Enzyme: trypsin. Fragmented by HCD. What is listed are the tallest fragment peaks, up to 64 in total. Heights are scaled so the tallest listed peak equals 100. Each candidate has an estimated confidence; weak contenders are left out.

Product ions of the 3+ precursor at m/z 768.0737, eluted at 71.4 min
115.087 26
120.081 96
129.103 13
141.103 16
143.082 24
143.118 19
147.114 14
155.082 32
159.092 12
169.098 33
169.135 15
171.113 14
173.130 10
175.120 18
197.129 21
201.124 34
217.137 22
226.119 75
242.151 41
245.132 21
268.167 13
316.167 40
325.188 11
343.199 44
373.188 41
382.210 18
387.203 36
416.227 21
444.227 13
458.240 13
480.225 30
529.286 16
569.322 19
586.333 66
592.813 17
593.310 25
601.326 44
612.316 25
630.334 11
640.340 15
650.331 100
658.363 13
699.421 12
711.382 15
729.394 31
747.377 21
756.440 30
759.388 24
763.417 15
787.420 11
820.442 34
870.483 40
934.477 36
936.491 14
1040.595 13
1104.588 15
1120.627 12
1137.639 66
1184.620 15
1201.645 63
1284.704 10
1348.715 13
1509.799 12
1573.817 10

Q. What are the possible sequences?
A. AAVTPAFAPQFPGLNGLGISM[+15.9949]AR (confident, 99%)

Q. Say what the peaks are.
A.
115.087  a2
120.081  immonium F
141.103  PA-CO internal
143.082  b2
143.118  AV-CO internal
155.082  PG internal
169.098  PA internal
171.113  AV internal
173.130  VT-CO internal
175.120  y1
201.124  VT internal
226.119  PQ internal
242.151  b3
245.132  FP internal
268.167  PGL internal
316.167  PAF internal
325.188  b4-H2O
343.199  b4
373.188  PQF internal
382.210  y7(2+)
387.203  PAFA internal
416.227  y4-CH4SO
444.227  FAPQ internal
480.225  y4
569.322  y12-CH4SO(2+)
586.333  y6-CH4SO
592.813  y12-NH3(2+)
593.310  y5
601.326  y12(2+)
612.316  PAFAPQ internal
640.340  b7-H2O
650.331  y6
658.363  b7
699.421  y7-CH4SO
711.382  b8-H2O
729.394  b8
756.440  y8-CH4SO
763.417  y7
787.420  y15(2+)
820.442  y8
870.483  y9-CH4SO
934.477  y9
936.491  b10-H2O
1040.595  y11-CH4SO
1104.588  y11
1137.639  y12-CH4SO
1184.620  y12-NH3
1201.645  y12
1284.704  y13-CH4SO
1348.715  y13
1573.817  y15